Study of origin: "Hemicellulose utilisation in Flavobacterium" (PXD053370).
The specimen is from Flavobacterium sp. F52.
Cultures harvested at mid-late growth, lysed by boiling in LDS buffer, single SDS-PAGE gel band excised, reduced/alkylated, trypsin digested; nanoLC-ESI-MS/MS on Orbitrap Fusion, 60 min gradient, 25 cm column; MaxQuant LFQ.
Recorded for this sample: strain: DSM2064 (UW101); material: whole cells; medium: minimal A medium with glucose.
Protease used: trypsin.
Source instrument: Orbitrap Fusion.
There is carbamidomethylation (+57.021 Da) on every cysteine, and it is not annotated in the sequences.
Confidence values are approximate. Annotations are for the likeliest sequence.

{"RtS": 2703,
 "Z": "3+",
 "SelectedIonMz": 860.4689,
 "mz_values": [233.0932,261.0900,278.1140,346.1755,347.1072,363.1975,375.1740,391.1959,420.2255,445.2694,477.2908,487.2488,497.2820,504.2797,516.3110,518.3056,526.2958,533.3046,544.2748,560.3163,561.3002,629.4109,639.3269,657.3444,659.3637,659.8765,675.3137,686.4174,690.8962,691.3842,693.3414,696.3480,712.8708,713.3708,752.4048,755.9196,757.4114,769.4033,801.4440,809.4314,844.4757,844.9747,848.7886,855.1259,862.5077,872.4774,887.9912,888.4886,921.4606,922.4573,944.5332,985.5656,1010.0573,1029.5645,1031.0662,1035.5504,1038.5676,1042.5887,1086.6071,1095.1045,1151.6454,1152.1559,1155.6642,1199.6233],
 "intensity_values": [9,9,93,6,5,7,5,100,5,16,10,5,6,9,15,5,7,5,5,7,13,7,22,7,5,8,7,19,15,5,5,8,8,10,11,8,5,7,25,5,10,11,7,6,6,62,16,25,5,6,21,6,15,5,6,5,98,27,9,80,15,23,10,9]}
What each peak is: 445.27 y4, 516.31 y5, 686.42 y7, 801.44 y8, 872.48 y9, 985.57 y10, 1042.59 y11, 1155.66 y12, 690.90 y14(2+), 844.48 y17(2+), 887.99 y18(2+), 944.53 y19(2+), 1010.06 y20(2+), 1038.57 y21(2+), 1095.10 y22(2+), 1151.65 y23(2+), 278.11 b2, 391.20 b3, 504.28 b4, 561.30 b5, 1199.62 b11, 712.87 b13(2+), 769.40 b14(2+), 1029.56 y21-H2O(2+), 1086.61 y22-NH3(2+), 261.09 b2-NH3, 487.25 b4-NH3, 544.27 b5-NH3, 675.31 b6-NH3, 363.20 a3, 533.30 a5, 713.37 b13(2+) isotope, 844.97 y17(2+) isotope, 888.49 y18(2+) isotope, 1152.16 y23(2+) isotope
Sequence: YNIIGMISHLGPQLGIADGIALANK, 0.99
Mods: none
Molecular formula: C116H191N31O33S
Calculated monoisotopic mass: 2578.3941 Da
Mass error: -3.6 ppm
Explained intensity: 80%
Backbone bonds with an ion: 16 of 24
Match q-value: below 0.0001
Neutral mass: 2578.385 Da
Stretches of unproven order: Y1-N2, H9-G11, P12-Q13, G19-I20, L22-K25